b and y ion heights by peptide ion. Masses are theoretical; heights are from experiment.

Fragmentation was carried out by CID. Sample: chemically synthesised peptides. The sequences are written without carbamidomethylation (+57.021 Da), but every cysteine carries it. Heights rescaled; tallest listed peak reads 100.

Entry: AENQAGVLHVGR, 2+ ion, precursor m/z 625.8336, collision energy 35
* mass_to_charge 175.119, relInt 3, annotation y1+
* mass_to_charge 201.087, relInt 5, annotation b2+
* mass_to_charge 232.140, relInt 26, annotation y2+
* mass_to_charge 315.130, relInt 5, annotation b3+
* mass_to_charge 331.209, relInt 31, annotation y3+
* mass_to_charge 369.224, relInt 2, annotation y7++
* mass_to_charge 404.743, relInt 2, annotation y8++
* mass_to_charge 443.188, relInt 11, annotation b4+
* mass_to_charge 468.268, relInt 76, annotation y4+
* mass_to_charge 510.267, relInt 13, annotation b10++
* mass_to_charge 514.226, relInt 18, annotation b5+
* mass_to_charge 525.794, relInt 68, annotation y10++
* mass_to_charge 538.778, relInt 6, annotation b11++
* mass_to_charge 571.247, relInt 4, annotation b6+
* mass_to_charge 581.352, relInt 100, annotation y5+
* mass_to_charge 670.315, relInt 10, annotation b7+
* mass_to_charge 680.420, relInt 18, annotation y6+
* mass_to_charge 737.442, relInt 93, annotation y7+
* mass_to_charge 783.400, relInt 5, annotation b8+
* mass_to_charge 808.479, relInt 62, annotation y8+
* mass_to_charge 920.458, relInt 20, annotation b9+
* mass_to_charge 936.537, relInt 9, annotation y9+
* mass_to_charge 1019.527, relInt 23, annotation b10+
* mass_to_charge 1050.580, relInt 5, annotation y10+
* mass_to_charge 1076.548, relInt 7, annotation b11+

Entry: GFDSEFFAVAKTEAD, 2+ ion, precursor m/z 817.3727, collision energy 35
* mass_to_charge 320.124, relInt 3, annotation b3+
* mass_to_charge 334.124, relInt 2, annotation y3+
* mass_to_charge 367.190, relInt 1, annotation y7++
* mass_to_charge 407.156, relInt 2, annotation b4+
* mass_to_charge 435.172, relInt 10, annotation y4+
* mass_to_charge 476.243, relInt 3, annotation y9++
* mass_to_charge 536.199, relInt 5, annotation b5+
* mass_to_charge 563.267, relInt 56, annotation y5+
* mass_to_charge 600.290, relInt 5, annotation b11++
* mass_to_charge 614.298, relInt 2, annotation y11++
* mass_to_charge 634.304, relInt 92, annotation y6+
* mass_to_charge 650.814, relInt 3, annotation b12++
* mass_to_charge 657.814, relInt 5, annotation y12++
* mass_to_charge 683.267, relInt 13, annotation b6+
* mass_to_charge 715.328, relInt 27, annotation y13++
* mass_to_charge 715.335, relInt 27, annotation b13++
* mass_to_charge 733.373, relInt 43, annotation y7+
* mass_to_charge 750.854, relInt 52, annotation b14++
* mass_to_charge 788.862, relInt 100, annotation y14++
* mass_to_charge 804.410, relInt 22, annotation y8+
* mass_to_charge 830.336, relInt 9, annotation b7+
* mass_to_charge 901.373, relInt 26, annotation b8+
* mass_to_charge 951.478, relInt 27, annotation y9+
* mass_to_charge 1000.441, relInt 64, annotation b9+
* mass_to_charge 1071.478, relInt 49, annotation b10+
* mass_to_charge 1098.547, relInt 22, annotation y10+
* mass_to_charge 1199.573, relInt 15, annotation b11+
* mass_to_charge 1227.589, relInt 3, annotation y11+
* mass_to_charge 1300.621, relInt 13, annotation b12+
* mass_to_charge 1314.621, relInt 3, annotation y12+
* mass_to_charge 1429.648, relInt 22, annotation y13+
* mass_to_charge 1429.663, relInt 22, annotation b13+
* mass_to_charge 1500.701, relInt 1, annotation b14+

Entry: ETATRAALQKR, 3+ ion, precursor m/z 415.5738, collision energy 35
* mass_to_charge 152.111, relInt 1, annotation y2++
* mass_to_charge 175.119, relInt 7, annotation y1+
* mass_to_charge 216.140, relInt 3, annotation y3++
* mass_to_charge 231.098, relInt 7, annotation b2+
* mass_to_charge 272.682, relInt 11, annotation y4++
* mass_to_charge 280.145, relInt 1, annotation b5++
* mass_to_charge 302.135, relInt 1, annotation b3+
* mass_to_charge 303.214, relInt 11, annotation y2+
* mass_to_charge 308.200, relInt 3, annotation y5++
* mass_to_charge 315.664, relInt 2, annotation b6++
* mass_to_charge 343.719, relInt 4, annotation y6++
* mass_to_charge 351.182, relInt 2, annotation b7++
* mass_to_charge 403.182, relInt 32, annotation b4+
* mass_to_charge 421.770, relInt 7, annotation y7++
* mass_to_charge 431.272, relInt 27, annotation y3+
* mass_to_charge 471.754, relInt 1, annotation b9++
* mass_to_charge 472.293, relInt 23, annotation y8++
* mass_to_charge 507.812, relInt 100, annotation y9++
* mass_to_charge 535.801, relInt 4, annotation b10++
* mass_to_charge 544.357, relInt 24, annotation y4+
* mass_to_charge 558.336, relInt 14, annotation y10++
* mass_to_charge 559.283, relInt 2, annotation b5+
* mass_to_charge 615.394, relInt 4, annotation y5+
* mass_to_charge 630.321, relInt 1, annotation b6+
* mass_to_charge 686.431, relInt 1, annotation y6+
* mass_to_charge 701.358, relInt 1, annotation b7+
* mass_to_charge 814.442, relInt 1, annotation b8+
* mass_to_charge 842.532, relInt 1, annotation y7+
* mass_to_charge 942.500, relInt 1, annotation b9+
* mass_to_charge 943.580, relInt 1, annotation y8+

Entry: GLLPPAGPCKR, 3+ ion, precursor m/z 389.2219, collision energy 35
* mass_to_charge 152.111, relInt 1, annotation y2++
* mass_to_charge 171.113, relInt 8, annotation b2+
* mass_to_charge 175.119, relInt 2, annotation y1+
* mass_to_charge 232.126, relInt 1, annotation y3++
* mass_to_charge 280.652, relInt 100, annotation y4++
* mass_to_charge 284.197, relInt 13, annotation b3+
* mass_to_charge 303.214, relInt 1, annotation y2+
* mass_to_charge 309.163, relInt 1, annotation y5++
* mass_to_charge 344.682, relInt 83, annotation y6++
* mass_to_charge 381.250, relInt 1, annotation b4+
* mass_to_charge 441.734, relInt 48, annotation y8++
* mass_to_charge 463.245, relInt 1, annotation y3+
* mass_to_charge 478.302, relInt 1, annotation b5+
* mass_to_charge 496.273, relInt 1, annotation b10++
* mass_to_charge 498.276, relInt 37, annotation y9++
* mass_to_charge 549.340, relInt 1, annotation b6+
* mass_to_charge 606.361, relInt 1, annotation b7+
* mass_to_charge 617.319, relInt 1, annotation y5+
* mass_to_charge 688.356, relInt 5, annotation y6+
* mass_to_charge 703.414, relInt 1, annotation b8+
* mass_to_charge 785.409, relInt 1, annotation y7+
* mass_to_charge 863.444, relInt 1, annotation b9+